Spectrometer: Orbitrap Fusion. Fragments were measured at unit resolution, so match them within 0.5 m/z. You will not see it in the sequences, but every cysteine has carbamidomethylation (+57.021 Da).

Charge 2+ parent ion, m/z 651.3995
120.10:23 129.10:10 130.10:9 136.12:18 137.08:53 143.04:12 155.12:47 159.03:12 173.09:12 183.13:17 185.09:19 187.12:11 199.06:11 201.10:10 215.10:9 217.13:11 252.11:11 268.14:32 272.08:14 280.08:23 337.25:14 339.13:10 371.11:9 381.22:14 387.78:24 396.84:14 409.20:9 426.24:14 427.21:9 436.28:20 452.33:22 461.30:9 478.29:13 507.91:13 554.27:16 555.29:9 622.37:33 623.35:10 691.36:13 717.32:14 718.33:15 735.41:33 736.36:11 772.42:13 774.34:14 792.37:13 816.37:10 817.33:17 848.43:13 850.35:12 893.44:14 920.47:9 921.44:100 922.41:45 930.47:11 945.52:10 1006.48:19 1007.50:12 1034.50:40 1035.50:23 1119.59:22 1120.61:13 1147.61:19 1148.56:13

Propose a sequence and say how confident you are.
R[+10.0083]IGVPSATEIIK[+8.0142]
How sure: secure

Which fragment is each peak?
b9 921.44 | y1-H2O 137.08 | y1 155.12 | b9 iso1 922.41 | b10 1034.50 | y2 268.14 | b2 280.08 | b10 iso1 1035.50 | a11 1119.59 | b4 436.28 | b11 1147.61 | b8-H2O 774.34 | y3 381.22 | a9 893.44 | b3 337.25 | b11 iso1 1148.56 | y8-H2O 848.43 | b8 792.37 | b7 691.36 | a2 252.11

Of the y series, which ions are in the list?
y1, y2 and y3.

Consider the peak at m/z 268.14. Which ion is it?
That's y2 at m/z 268.14, in other words the last 2 residues (IK), charge 1+.